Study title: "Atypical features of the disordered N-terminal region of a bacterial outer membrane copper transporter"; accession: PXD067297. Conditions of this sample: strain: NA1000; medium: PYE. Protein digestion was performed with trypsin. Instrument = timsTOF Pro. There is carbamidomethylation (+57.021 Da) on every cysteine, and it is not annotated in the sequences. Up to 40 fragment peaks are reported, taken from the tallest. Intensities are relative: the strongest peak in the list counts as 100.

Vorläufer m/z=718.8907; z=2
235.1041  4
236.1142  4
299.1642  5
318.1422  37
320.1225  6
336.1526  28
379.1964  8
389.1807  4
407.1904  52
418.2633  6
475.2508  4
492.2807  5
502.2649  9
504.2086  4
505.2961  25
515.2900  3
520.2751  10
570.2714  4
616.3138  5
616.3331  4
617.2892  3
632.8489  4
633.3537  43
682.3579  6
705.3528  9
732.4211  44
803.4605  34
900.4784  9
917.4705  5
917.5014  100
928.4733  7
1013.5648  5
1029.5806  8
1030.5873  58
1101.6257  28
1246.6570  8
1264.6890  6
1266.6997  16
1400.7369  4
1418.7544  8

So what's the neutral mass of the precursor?
It is 1435.767 Da, since (m/z − 1.00728) × 2 gives that value.

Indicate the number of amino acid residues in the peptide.
14 residues.

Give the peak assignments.
418.2633 y4, 505.2961 y5, 633.3537 y6, 732.4211 y7, 803.4605 y8, 917.5014 y9, 1030.5873 y10, 1101.6257 y11, 1264.6890 y12, 632.8489 y12++, 336.1526 b3, 407.1904 b4, 520.2751 b5, 705.3528 b7, 616.3331 y6-NH3, 900.4784 y9-NH3, 1013.5648 y10-NH3, 318.1422 b3-H2O, 389.1807 b4-H2O, 502.2649 b5-H2O, 616.3138 b6-H2O, 617.2892 b6-NH3, 379.1964 a4, 492.2807 a5

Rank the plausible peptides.
ATYAINAVQSSLAK (secure)

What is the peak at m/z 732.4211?
That peak, m/z 732.4211, is y7: the last 7 residues (VQSSLAK), charge 1+.